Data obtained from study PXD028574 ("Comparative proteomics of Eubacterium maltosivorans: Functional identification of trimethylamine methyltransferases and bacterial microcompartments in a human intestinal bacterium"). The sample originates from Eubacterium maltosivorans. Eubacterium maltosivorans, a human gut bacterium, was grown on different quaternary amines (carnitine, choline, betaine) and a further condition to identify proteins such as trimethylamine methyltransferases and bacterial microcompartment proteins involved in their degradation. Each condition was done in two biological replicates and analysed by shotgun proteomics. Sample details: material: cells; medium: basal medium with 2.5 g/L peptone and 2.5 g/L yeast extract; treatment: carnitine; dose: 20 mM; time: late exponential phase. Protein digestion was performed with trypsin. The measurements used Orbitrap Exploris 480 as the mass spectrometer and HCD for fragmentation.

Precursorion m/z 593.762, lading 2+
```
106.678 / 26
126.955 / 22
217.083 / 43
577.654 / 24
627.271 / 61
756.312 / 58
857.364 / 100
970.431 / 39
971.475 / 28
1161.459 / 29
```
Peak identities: 217.083 b(2), 627.271 y(5), 756.312 y(6), 857.364 y(7), 970.431 y(8)
Plausible peptides:
#1 TDLTEYDSSR (prob. 0.90)
Monoisotopic mass: 1185.5150 Da
Bonds covered: 4 of 9
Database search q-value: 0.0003
Source protein: DNA gyrase subunit A (gyrA, A0A4P9C9J7)
Location: 633-642